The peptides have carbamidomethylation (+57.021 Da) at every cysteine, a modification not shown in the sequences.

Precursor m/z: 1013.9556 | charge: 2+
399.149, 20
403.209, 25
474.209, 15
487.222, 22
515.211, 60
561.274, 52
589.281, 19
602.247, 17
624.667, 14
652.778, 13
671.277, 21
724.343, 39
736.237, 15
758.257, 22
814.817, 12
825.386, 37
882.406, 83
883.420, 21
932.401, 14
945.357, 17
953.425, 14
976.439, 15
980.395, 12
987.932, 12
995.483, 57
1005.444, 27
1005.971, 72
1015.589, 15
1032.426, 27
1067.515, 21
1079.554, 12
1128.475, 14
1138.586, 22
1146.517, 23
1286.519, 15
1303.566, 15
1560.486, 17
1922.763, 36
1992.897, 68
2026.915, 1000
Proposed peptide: ADDNVSSSNAALGTYASNNR [strong, 90%]
Molecular formula: C80H127N27O35
Calculated monoisotopic mass: 2025.8988 Da
Explained intensity: 71%
Backbone bonds with an ion: 8 of 19
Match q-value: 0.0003
From protein: TonB-dependent Receptor Plug Domain (SAMN05444388_10978, A0A1M5S0F2)
Taxon: Flavobacterium johnsoniae
Peptide ends: one end was not made by the enzyme
Peak labels:
2026.915: parent
882.406: y8
515.211: b5
995.483: y9
561.274: y5
724.343: y6
825.386: y7
1032.426: b11
1005.444: parent-NH3^2
403.209: y3
602.247: b6
1303.566: b14
1128.475: b12-NH3

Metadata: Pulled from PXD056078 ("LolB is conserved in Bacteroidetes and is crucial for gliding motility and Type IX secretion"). The sample comes from Flavobacterium johnsoniae. Proteins were cut into peptides with trypsin. Run on timsTOF Pro.